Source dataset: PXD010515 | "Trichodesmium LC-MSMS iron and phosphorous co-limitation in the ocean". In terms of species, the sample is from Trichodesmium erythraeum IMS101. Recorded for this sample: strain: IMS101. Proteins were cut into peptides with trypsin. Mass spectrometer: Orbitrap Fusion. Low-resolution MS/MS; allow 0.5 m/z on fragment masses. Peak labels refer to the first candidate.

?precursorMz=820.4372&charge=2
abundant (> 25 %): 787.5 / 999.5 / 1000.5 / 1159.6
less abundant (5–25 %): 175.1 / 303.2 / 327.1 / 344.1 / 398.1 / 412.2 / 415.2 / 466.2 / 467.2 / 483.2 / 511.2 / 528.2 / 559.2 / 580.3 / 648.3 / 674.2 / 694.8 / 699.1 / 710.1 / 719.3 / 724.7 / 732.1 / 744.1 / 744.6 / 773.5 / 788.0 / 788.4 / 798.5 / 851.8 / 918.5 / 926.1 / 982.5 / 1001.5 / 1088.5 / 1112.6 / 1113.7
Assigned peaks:
  175.1 y1+ +R
  303.2 y2+ +K
  674.2 y5+ +LEE
  787.5 y6+ +I
  999.5 y8+ +PD
  1112.6 y9+ +I
  528.2 b5+
  415.2 y3-NH3+
  982.5 y8-NH3+
  511.2 b5-NH3+
Match: IANNDIPDILEEKR
Probability: 0.90
Modifications: none
Molecular formula: C70H118N20O25
Calculated mass: 1638.8577 Da
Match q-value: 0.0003
Source protein: ATPase AAA-2 (Tery_2437, Q112C2)
Neutral mass: 1638.860 Da